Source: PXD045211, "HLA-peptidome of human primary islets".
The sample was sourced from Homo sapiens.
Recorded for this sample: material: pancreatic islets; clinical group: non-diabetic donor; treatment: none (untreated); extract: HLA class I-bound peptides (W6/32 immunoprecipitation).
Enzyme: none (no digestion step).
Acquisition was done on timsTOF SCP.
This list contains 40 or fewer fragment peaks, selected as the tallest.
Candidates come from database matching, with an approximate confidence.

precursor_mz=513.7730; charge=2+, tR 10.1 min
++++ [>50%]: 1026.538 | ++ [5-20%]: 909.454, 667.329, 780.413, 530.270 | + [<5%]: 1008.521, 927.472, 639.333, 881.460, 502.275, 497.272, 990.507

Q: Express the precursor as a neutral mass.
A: Using (m/z − 1.00728) × 2, the mass is 1025.531 Da.

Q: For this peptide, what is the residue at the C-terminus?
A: V (valine).

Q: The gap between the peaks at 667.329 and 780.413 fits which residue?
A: The gap amounts to 113.084; the matching residue is leucine or isoleucine (L/I) at residue mass 113.084.

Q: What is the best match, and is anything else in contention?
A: RSSAQHLEV
Reliability: secure, 99%
Next best: none

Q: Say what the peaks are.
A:
p: 1026.538
b8: 909.454
b6: 667.329
b7: 780.413
b5: 530.270
a6: 639.333
a8: 881.460
a5: 502.275
y4: 497.272